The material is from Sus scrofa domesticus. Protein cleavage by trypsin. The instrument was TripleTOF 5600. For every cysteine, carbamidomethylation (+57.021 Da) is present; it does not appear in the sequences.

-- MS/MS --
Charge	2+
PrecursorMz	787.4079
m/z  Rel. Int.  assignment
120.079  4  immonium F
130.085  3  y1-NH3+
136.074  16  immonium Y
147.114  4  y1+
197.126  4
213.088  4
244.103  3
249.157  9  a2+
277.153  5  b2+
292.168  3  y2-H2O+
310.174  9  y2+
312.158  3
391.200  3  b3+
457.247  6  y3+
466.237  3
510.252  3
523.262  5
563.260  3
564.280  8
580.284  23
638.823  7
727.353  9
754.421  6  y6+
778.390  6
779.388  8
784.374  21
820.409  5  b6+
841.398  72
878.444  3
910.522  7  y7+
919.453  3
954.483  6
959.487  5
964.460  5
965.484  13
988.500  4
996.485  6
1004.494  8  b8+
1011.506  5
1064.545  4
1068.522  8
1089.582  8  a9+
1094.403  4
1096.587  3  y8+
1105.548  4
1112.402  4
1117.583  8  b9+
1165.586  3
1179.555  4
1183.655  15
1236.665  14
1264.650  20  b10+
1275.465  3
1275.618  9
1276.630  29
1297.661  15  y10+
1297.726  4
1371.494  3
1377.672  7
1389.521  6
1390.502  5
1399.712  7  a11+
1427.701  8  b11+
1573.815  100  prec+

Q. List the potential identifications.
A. YLNSWRPSLFYK
How sure: firm

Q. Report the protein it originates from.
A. Tektin (TEKT5, A0A8D0SDI5), residues 44 to 55; number of other genes with the same peptide: 1.

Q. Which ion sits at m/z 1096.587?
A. m/z 1096.587, ion y8+, the last 8 residues (WRPSLFYK), charge 1+.

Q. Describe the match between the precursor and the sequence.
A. The theoretical value, m/z 787.4117, yields a relative error of -4.9 ppm.